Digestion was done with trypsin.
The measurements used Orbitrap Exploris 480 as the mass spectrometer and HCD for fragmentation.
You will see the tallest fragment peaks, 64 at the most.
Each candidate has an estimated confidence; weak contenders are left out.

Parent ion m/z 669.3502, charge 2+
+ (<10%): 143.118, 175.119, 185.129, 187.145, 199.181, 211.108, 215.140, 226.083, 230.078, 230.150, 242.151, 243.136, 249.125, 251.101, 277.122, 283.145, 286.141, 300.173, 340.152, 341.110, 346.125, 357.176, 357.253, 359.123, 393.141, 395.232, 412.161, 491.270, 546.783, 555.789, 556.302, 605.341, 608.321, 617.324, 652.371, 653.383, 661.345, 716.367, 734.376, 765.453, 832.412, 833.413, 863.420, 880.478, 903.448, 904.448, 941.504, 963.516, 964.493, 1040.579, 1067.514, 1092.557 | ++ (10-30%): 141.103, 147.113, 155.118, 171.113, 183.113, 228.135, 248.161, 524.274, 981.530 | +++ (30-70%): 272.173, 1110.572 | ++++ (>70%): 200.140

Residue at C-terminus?
K, lysine.

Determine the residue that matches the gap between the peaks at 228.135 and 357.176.
Measured gap 129.041 versus residue mass 129.043: a match to glutamate (E).

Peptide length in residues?
11 residues long.

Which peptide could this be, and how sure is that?
NIETDLKFETK
Est. probability: 99%

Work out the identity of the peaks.
y1 at 147.113; y2 at 248.161; y4 at 524.274; y5 at 652.371; y6 at 765.453; y7 at 880.478; y8 at 981.530; y8^2 at 491.270; y9 at 1110.572; y9^2 at 555.789; b2 at 228.135; b3 at 357.176; y2-18 at 230.150; y8-18 at 963.516; y8-17 at 964.493; y9-18 at 1092.557; y9-18^2 at 546.783; b2-17 at 211.108; b3-17 at 340.152; a2 at 200.140; internal IE-28 at 215.140; internal IE at 243.136; internal FE-28 at 249.125; internal FE at 277.122; internal ETD at 346.125

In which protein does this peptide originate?
Serpin-14 (100272178, C0J8G3), residues 102 to 112.

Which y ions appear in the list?
y1, y2, y4, y5, y6, y7, y8 and y9.

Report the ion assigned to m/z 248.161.
That peak, m/z 248.161, is y2: the last 2 residues (TK), charge 1+.

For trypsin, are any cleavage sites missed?
1, namely after K7.